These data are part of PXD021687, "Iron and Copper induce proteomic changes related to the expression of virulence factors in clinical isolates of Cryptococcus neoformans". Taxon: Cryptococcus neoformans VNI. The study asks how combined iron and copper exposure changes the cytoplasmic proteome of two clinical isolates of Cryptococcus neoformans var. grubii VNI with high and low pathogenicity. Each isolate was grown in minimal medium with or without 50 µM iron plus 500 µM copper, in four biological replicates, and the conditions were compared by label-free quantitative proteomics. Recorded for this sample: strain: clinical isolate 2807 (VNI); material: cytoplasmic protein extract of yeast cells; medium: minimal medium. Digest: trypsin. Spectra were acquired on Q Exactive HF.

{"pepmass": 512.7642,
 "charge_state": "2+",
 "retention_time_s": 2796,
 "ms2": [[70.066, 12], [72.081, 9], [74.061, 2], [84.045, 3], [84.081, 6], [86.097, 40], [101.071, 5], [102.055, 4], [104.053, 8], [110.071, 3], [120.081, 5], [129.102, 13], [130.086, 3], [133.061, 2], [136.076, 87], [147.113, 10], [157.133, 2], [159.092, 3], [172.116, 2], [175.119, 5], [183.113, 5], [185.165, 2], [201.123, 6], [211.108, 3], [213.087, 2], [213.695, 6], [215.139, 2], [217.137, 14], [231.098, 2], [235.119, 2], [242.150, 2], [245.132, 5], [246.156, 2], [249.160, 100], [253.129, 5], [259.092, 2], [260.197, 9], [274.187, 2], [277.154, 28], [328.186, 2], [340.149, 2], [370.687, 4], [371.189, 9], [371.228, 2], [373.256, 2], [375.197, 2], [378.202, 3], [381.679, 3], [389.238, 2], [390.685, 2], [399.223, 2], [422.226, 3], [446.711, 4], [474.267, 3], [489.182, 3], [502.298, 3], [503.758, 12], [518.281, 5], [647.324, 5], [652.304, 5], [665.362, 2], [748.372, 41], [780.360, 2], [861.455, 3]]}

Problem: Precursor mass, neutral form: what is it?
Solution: 1023.514 Da, i.e. (m/z − 1.00728) × 2.

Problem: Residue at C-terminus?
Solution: Lysine [K].

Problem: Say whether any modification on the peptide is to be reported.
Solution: None to report.

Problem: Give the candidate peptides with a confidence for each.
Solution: YLTEEELK, 99%

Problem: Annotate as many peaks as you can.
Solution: 147.113 [y1], 260.197 [y2], 389.238 [y3], 518.281 [y4], 647.324 [y5], 748.372 [y6], 861.455 [y7], 277.154 [b2], 378.202 [b3], 129.102 [y1-H2O], 130.086 [y1-NH3], 371.228 [y3-H2O], 422.226 [y7-H2O 2+], 249.160 [a2], 503.758 [precursor-H2O 2+], 213.087 [internal TE-H2O], 215.139 [internal LT], 231.098 [internal TE], 259.092 [internal EE], 489.182 [internal TEEE], 74.061 [imm T], 84.045 [imm E-H2O], 84.081 [imm K-NH3], 86.097 [imm L/I], 102.055 [imm E], 136.076 [imm Y]

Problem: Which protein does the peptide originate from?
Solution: Glycosyl transferase CAP10 domain-containing protein (CNAG_06813, J9VMI9), residues 280 to 287.

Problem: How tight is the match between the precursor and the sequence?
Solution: Using the theoretical m/z of 512.7635, one obtains an error of +1.4 ppm.